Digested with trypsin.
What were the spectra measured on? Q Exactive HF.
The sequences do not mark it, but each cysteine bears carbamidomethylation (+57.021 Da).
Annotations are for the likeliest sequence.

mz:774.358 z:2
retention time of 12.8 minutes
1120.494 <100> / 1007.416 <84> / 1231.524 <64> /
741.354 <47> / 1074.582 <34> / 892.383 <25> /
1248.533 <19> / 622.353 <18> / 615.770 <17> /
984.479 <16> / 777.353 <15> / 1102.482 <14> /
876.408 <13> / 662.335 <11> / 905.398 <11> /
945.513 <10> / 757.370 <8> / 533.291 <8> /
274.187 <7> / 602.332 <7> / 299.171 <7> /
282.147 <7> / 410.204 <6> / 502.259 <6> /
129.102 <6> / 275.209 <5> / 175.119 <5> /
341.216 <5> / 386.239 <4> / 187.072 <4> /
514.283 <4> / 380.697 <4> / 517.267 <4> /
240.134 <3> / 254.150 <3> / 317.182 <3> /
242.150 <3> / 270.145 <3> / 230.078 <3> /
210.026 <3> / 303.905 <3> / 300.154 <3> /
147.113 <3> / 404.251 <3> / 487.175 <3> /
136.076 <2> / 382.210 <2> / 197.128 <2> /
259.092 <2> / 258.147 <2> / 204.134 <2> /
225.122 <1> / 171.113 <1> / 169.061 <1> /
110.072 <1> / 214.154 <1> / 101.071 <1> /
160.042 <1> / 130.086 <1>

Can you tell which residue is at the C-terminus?
It is lysine (K).

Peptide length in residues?
Residues: 13.

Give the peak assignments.
y1 +K 147.113
y2 +K 275.209
y3 +E 404.251
y4 +E 533.291
y5 +E 662.335
y6 +D 777.353
y7 +D 892.383
y8 +D 1007.416
y9 +L 1120.494
b2 +EG 187.072
b3 +L 300.154
y1-H2O 129.102
y1-NH3 130.086
y3-H2O 386.239
y9-H2O 1102.482
y10-NH3 1231.524
y10-H2O 2+ 615.770
b2-H2O 169.061
b3-H2O 282.147
b4-H2O 410.204
internal GL 171.113
internal LQ-CO 214.154
internal LQ 242.150
internal EE 259.092
internal GLQ 299.171
Imm-Q 101.071

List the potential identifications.
EGLQLDDDEEEKK [firm, 99%]

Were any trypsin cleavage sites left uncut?
1; cleavage was missed after K12.

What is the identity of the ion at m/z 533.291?
m/z 533.291 is due to y4, that is, the last 4 residues (EEKK), charge 1+.

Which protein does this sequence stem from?
Histidine kinase/HSP90-like ATPase domain-containing protein (PPAR00522_LOCUS4329, A0A7S0YC02, Polytomella parva), residues 516 to 528.